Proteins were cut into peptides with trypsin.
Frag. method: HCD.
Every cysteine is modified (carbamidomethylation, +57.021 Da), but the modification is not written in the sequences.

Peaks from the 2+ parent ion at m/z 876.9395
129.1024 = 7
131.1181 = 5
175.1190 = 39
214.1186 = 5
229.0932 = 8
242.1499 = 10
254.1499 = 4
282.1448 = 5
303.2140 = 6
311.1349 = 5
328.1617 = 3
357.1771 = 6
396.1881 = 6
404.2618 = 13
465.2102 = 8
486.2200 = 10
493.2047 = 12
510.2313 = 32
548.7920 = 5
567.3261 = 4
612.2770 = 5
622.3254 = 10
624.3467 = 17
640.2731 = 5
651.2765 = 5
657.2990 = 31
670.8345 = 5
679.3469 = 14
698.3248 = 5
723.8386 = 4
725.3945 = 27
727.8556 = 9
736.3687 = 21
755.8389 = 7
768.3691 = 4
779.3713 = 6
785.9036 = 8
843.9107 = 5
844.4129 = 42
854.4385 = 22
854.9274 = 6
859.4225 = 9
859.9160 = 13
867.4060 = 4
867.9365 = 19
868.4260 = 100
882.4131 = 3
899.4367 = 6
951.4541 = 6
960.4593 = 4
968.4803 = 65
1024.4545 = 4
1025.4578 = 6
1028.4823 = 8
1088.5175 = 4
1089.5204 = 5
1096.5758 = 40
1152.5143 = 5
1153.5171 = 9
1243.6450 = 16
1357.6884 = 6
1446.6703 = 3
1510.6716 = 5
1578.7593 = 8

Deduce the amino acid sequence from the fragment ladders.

Precursor m/z 876.9395 at 2+ works out to 1751.864 Da neutral mass.

Beginning at water plus a proton (19.018), read the y ions from the C-terminus:
y1 175.1190: +156.1012 = R
y2 303.2140: +128.0950 = K
y3 404.2618: +101.0478 = T
y4 567.3261: +163.0643 = Y
y5 624.3467: +57.0206 = G
y6 725.3945: +101.0478 = T
y7 854.4385: +129.0440 = E
y8 968.4803: +114.0418 = N
y9 1096.5758: +128.0955 = K
y10 1243.6450: +147.0692 = F
y11 1357.6884: +114.0434 = N
Mass difference, last y ion to MH+: 395.18 = an unread stretch

b series read N-terminus first; origin at a proton (1.007):
b? 282.1448: +281.1375 = an unread stretch
b? 396.1881: +114.0433 = N
b? 510.2313: +114.0432 = N
b? 657.2990: +147.0677 = F
b? 899.4367: +242.1377 = tentatively E + L/I, or K + N, order unknown
b? 1028.4823: +129.0456 = E
b? 1578.7593: +550.2770 = an unread stretch
What remains between the final b ion and the whole peptide (MH+, less water)? 156.10 = R

Putting the steps together: [281.1375 Da]NNFKNETGYTKR. This is not a full sequence.

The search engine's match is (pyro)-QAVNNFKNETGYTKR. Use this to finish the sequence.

- (pyro)-QAV: calculated 281.138, observed 281.1375
The whole peptide comes to 1751.859 Da, against 1751.864 measured.

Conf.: 99%
Fragment matches: 868.4260: precursor-NH3 2+ | 968.4803: y8 | 1096.5758: y9 | 175.1190: y1 | 510.2313: b5 | 657.2990: b6 | 725.3945: y6 | 854.4385: y7 | 736.3687: y12 2+ | 867.9365: precursor-H2O 2+ | 624.3467: y5 | 1243.6450: y10 | 679.3469: y11 2+ | 404.2618: y3 | 493.2047: b5-NH3 | 622.3254: y10 2+ | 727.8556: y12-NH3 2+ | 229.0932: int NN | 1028.4823: b9 | 785.9036: y13 2+ | 1578.7593: b14 | 951.4541: y8-NH3 | 303.2140: y2 | 396.1881: b4 | 899.4367: b8 | 1357.6884: y11 | 282.1448: b3 | 670.8345: y11-NH3 2+ | 640.2731: b6-NH3 | 548.7920: y9 2+ | 214.1186: int VN | 567.3261: y4 | 768.3691: b7-NH3 | 254.1499: a3 | 882.4131: b8-NH3 | 328.1617: int VNN